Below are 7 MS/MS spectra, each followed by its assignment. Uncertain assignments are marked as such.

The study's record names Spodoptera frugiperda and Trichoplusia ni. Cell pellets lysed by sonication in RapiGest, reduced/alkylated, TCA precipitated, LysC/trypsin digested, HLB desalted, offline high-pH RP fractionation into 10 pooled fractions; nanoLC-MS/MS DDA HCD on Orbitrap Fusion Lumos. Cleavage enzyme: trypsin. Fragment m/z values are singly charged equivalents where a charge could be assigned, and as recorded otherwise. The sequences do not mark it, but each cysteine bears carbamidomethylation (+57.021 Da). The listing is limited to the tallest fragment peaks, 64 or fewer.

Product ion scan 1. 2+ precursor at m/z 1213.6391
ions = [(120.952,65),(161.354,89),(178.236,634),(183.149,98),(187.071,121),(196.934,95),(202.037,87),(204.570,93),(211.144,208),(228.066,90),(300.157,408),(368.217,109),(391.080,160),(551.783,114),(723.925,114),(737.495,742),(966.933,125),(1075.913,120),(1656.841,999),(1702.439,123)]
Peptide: GELLPIFPTTSSDDSEPPILAVK
Chance of being right: 30%
Could also be: GELLPIFPTTSSDDSEPPVLALK (prob. 30%)
Annotation (best match): 737.495 y7; 1656.841 y16; 187.071 b2; 300.157 b3; 183.149 int LP-CO; 211.144 int LP

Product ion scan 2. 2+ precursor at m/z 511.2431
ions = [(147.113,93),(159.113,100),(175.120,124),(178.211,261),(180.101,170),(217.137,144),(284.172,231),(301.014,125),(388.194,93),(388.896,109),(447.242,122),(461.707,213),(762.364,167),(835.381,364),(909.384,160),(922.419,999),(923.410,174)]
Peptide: VSDCLYHK
Chance of being right: 90%
Could also be: none in contention
Elemental formula: C44H68N12O14S
Calculated mass: 1020.4699 Da
Explained intensity: 58%
Bonds covered: 5 of 7
Annotation: 147.113 y1; 284.172 y2; 447.242 y3; 835.381 y6; 922.419 y7; 461.707 y7^2; 159.113 a2

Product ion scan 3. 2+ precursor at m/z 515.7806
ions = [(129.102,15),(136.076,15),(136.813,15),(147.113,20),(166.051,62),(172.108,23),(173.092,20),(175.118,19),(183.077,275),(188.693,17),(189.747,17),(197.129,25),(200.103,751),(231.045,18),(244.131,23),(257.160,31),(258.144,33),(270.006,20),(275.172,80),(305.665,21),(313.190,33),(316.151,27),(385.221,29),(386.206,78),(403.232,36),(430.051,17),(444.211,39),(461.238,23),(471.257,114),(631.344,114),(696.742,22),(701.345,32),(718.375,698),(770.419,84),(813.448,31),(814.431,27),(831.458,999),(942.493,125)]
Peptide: AQISDLQQK
Chance of being right: 95%
Could also be: none in contention
Elemental formula: C43H75N13O16
Calculated mass: 1029.5455 Da
Explained intensity: 90%
Bonds covered: 6 of 8
Annotation: 147.113 y1; 275.172 y2; 403.232 y3; 631.344 y5; 718.375 y6; 831.458 y7; 200.103 b2; 313.190 b3; 129.102 y1-H2O; 257.160 y2-H2O; 258.144 y2-NH3; 385.221 y3-H2O; 386.206 y3-NH3; 701.345 y6-NH3; 813.448 y7-H2O; 814.431 y7-NH3; 942.493 y8-NH3; 471.257 y8-H2O^2; 183.077 b2-NH3; 172.108 a2; 316.151 int ISD; 444.211 int QISD

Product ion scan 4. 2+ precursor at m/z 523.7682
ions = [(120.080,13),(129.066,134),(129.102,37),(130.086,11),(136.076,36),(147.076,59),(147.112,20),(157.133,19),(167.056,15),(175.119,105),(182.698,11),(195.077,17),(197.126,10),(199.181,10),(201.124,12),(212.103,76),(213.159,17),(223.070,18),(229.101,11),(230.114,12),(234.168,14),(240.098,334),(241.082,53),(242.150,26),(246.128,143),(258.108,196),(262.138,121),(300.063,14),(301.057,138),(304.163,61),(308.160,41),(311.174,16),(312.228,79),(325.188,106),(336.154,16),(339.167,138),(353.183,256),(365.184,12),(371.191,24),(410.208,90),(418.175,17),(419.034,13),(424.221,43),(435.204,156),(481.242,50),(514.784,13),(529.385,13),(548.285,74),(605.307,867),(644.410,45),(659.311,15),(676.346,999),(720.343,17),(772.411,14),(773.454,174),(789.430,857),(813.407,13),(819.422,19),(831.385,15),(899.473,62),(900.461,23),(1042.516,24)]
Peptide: EQLAGLMER
Chance of being right: 99%
Could also be: none in contention
Elemental formula: C43H75N13O15S
Calculated mass: 1045.5226 Da
Explained intensity: 72%
Bonds covered: 7 of 8
Annotation: 175.119 y1; 304.163 y2; 435.204 y3; 548.285 y4; 605.307 y5; 676.346 y6; 789.430 y7; 258.108 b2; 371.191 b3; 418.175 y3-NH3; 899.473 y8-H2O; 900.461 y8-NH3; 240.098 b2-H2O; 241.082 b2-NH3; 353.183 b3-H2O; 424.221 b4-H2O; 481.242 b5-H2O; 230.114 a2; 129.066 int AG; 242.150 int QL

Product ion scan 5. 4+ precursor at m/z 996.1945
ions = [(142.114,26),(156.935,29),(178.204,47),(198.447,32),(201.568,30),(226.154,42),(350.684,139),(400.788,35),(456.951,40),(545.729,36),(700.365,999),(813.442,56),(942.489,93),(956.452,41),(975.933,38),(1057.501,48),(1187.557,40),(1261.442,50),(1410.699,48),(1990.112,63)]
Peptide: TLAAM(ox)TSFVESDGEGAEPKPSVSEDDEEDELPARDEL
Chance of being right: 60%
Could also be: none in contention
Annotation: 700.365 y6; 350.684 y6^2; 813.442 y7; 942.489 y8; 1057.501 y9; 226.154 int PK

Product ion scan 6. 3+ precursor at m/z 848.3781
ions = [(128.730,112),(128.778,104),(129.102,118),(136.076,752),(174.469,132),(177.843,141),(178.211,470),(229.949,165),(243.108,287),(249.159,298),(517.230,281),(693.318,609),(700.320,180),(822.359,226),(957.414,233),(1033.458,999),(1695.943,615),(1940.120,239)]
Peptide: YLPGSESELQEYNPNEGSNNSSK
Chance of being right: 60%
Could also be: none in contention
Annotation: 693.318 y7; 822.359 y8; 1033.458 y10; 517.230 y10^2; 129.102 y1-H2O; 249.159 a2; 136.076 imm(Y)

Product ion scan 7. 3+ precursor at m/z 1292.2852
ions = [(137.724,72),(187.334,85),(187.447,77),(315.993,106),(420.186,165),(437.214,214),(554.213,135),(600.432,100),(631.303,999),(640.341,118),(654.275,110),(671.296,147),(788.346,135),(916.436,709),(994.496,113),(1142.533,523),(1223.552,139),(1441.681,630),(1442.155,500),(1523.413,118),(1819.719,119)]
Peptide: SNDPASVPLLPPGANPPYPSNPYASASAPEPSTPGSDQK
Chance of being right: 60%
Could also be: none in contention
Annotation: 631.303 y6; 916.436 y9; 1142.533 y11; 671.296 b7; 554.213 b6-H2O; 654.275 b7-NH3; 437.214 int PPGAN